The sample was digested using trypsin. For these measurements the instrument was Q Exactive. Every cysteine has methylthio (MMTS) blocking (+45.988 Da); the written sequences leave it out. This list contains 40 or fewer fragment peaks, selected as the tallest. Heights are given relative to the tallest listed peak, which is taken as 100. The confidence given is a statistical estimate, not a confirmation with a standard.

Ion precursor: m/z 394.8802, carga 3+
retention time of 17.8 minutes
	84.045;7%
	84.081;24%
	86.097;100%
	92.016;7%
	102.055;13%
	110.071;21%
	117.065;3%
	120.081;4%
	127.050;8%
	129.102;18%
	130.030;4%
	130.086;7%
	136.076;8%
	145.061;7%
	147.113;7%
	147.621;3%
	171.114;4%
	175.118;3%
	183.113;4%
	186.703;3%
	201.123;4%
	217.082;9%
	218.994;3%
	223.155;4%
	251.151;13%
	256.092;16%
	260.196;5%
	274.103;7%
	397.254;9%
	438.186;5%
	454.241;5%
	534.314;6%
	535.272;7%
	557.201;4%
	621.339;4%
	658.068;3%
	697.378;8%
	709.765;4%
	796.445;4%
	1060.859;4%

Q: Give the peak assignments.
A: 86.10 is L/I immonium, 84.08 is K-17 immonium, 110.07 is H immonium, 129.10 is y1-18, 256.09 is int GSE-18, 102.06 is E immonium, 251.15 is int HL, 397.25 is y3, 217.08 is int SE, 697.38 is y5, 127.05 is int GS-18, 136.08 is Y immonium, 147.11 is y1, 84.05 is E-18 immonium, 274.10 is int GSE, 535.27 is y9^2, 145.06 is int GS, 130.09 is y1-17, 534.31 is y4, 454.24 is y7-18^2, 260.20 is y2, 438.19 is int YHH, 171.11 is b2, 223.16 is int HL-28, 796.45 is y6, 117.07 is int GS-28

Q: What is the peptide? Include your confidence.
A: IGSEVYHHLK [secure]

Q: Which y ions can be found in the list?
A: y1, y2, y3, y4, y5, y6 and y9.

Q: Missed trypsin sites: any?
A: It has none.